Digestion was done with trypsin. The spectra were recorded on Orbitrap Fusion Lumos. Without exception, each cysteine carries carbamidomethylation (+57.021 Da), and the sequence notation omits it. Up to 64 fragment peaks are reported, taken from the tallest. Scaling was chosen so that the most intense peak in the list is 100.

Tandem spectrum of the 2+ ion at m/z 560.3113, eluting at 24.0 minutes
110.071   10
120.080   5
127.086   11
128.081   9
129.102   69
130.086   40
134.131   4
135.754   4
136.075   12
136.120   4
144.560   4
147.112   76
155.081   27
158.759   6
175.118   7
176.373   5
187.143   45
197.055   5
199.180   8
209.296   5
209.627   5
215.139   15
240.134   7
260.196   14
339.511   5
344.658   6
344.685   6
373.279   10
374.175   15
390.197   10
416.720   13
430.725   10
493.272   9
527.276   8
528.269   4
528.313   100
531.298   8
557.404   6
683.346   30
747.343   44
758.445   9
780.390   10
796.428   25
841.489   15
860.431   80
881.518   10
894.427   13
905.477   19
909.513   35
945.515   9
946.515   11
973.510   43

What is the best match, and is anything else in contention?
* TLM[+15.9949]GRGDIIK | 99%

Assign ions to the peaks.
| m/z | ion |
|---|---|
| 147.112 | y1+ |
| 260.196 | y2+ |
| 373.279 | y3+ |
| 758.445 | y7+ |
| 905.477 | y8+ |
| 215.139 | b2+ |
| 747.343 | b7+ |
| 374.175 | b7++ |
| 860.431 | b8+ |
| 973.510 | b9+ |
| 129.102 | y1-H2O+ |
| 130.086 | y1-NH3+ |
| 841.489 | y8-CH4SO+ |
| 683.346 | b7-CH4SO+ |
| 796.428 | b8-CH4SO+ |
| 909.513 | b9-CH4SO+ |
| 187.143 | a2+ |
| 945.515 | a9+ |
| 528.313 | parent-CH4SO++ |
| 946.515 | a9+ isotope |